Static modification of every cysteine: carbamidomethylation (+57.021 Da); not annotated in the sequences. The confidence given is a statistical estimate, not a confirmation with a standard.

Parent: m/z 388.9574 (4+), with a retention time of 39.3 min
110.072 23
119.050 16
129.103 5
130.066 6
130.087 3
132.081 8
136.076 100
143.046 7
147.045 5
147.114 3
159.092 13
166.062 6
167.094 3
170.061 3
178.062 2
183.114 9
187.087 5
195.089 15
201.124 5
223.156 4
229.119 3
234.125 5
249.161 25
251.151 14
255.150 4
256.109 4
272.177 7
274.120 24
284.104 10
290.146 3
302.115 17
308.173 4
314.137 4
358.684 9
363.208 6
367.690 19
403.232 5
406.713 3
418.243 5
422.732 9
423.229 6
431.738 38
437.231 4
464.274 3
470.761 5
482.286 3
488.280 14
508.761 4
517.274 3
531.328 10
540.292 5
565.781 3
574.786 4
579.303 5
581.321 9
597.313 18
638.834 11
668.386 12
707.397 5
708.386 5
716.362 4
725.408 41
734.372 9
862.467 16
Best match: YLDWIHGHIRDK 0.99
Modifications: none
Precursor error: +3.8 ppm
Cleavages seen: 9 of 11
Protein: Vitamin K-dependent protein C (PROC, P04070)
Taxon: Homo sapiens
Residues the ladder does not order: Y1-L2, R10-D11
Identified fragments:
mz,ion
136.076,imm(Y)
725.408,y_6
431.738,y_7^2
249.161,a_2
274.120,int(DW-CO)
110.072,imm(H)
302.115,int(DW)
862.467,y_7
195.089,int(HG)
488.280,y_8^2
251.151,int(IH)
159.092,imm(W)
668.386,y_5
638.834,y_10^2
531.328,y_4
581.321,y_9^2
422.732,y_7-H2O^2
423.229,y_7-NH3^2
363.208,y_6^2
201.124,int(LD-CO)
418.243,y_3
708.386,y_6-NH3
707.397,y_6-H2O
129.103,y_1-H2O
308.173,int(IHG)
223.156,int(IH-CO)
437.231,int(WIH)
229.119,int(LD)
130.087,y_1-NH3
167.094,int(HG-CO)
464.274,int(GHIR)
147.114,y_1

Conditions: The biological source of the sample is Homo sapiens. Digestion: trypsin. Fragmentation method: HCD.